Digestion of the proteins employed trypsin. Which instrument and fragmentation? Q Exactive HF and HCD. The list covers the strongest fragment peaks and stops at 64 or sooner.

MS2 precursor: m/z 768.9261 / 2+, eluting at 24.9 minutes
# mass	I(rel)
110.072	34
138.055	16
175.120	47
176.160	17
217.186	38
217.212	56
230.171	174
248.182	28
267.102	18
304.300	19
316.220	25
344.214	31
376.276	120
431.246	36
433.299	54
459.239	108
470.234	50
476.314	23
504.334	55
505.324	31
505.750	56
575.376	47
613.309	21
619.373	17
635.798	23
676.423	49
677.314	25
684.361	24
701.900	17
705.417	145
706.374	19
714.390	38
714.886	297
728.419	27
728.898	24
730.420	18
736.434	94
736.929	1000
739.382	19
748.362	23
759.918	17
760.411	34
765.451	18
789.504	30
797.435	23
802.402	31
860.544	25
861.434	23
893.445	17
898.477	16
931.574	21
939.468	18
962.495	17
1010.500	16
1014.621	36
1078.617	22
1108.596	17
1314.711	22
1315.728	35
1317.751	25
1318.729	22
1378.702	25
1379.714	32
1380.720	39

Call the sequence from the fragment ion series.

Precursor m/z 768.9261 at 2+ works out to 1535.838 Da neutral mass.

Beginning at water plus a proton (19.018), read the y ions from the C-terminus:
y1 376.276: +357.258 = K(+229.16)
y2 433.299: +57.023 = G
y3 504.334: +71.035 = A
y4 575.376: +71.042 = A
y5 676.423: +101.047 = T
y6 789.504: +113.081 = L/I
y7 860.544: +71.040 = A
y8 931.574: +71.030 = A
y9 1078.617: +147.043 = M(+15.99)
Gap from the last y ion to MH+: 458.23 = a gap that fits D + N, after taking off the terminal +229.16 (order open)

b ladder from the N-terminus, baseline proton = 1.007:
b1 344.214: +343.207 = N with the terminal +229.16
b2 459.239: +115.025 = D
b4 677.314: +218.075 = a gap that fits A + M(+15.99), or M + S (order open)
b5 748.362: +71.048 = A
b6 861.434: +113.072 = L/I
b7 962.495: +101.061 = T

[TMT6plex]-NDM[Oxidation]AALTAAGK[TMT6plex] is the matched peptide, and its calculated mass is 1535.838 Da. The masses do not tell L from I, so that choice is not read from the ladders.

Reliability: 99%
Matched peaks:
ion	m/z
cleaved tag	230.171
a1	316.220
b1	344.214
y1	376.276
a2	431.246
y2	433.299
b2	459.239
y3	504.334
y4	575.376
y5	676.423
b4	677.314
precursor-CH4SO²⁺	736.929
b5	748.362
precursor-H2O²⁺	759.918
precursor-NH3²⁺	760.411
y6	789.504
b6-CH4SO	797.435
y7	860.544
b6	861.434
y8	931.574
b7	962.495
y9-CH4SO	1014.621
y9	1078.617